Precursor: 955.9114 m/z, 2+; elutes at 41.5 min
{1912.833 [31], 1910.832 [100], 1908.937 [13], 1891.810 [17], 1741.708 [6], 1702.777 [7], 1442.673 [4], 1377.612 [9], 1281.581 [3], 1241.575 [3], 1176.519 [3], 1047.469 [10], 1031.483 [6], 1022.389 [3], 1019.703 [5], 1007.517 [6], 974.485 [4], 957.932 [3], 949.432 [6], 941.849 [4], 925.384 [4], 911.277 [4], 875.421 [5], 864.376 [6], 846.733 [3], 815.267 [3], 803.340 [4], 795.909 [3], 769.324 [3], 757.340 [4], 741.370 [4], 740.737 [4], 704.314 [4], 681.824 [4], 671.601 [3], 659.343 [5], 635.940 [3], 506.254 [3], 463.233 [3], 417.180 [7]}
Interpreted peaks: 659.343 y5+, 875.421 y7+ +SE, 1047.469 y9+ +GD, 1176.519 y10+ +E, 864.376 b8+, 417.180 b4-H2O+, 1910.832 prec+
Putative peptide: AM[Dioxidation]SLVSNEGDSEQNEIR 35% / something else 65%
Measured neutral mass: 1909.808 Da

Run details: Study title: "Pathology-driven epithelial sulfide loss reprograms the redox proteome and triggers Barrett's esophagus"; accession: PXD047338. Sample species: Homo sapiens. The study examines protein persulfidation and total proteome changes in esophageal epithelium across healthy squamous, reflux-exposed (GERD) and metaplastic (Barrett's esophagus) tissue from patients. Experimental models altering hydrogen sulfide levels are also used. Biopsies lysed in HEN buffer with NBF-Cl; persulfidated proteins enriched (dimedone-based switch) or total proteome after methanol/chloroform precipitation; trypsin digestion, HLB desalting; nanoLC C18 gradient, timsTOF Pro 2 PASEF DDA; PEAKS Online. Sample conditions: material: esophageal biopsy. Peptides were generated by digestion with trypsin. The instrument was timsTOF Pro 2.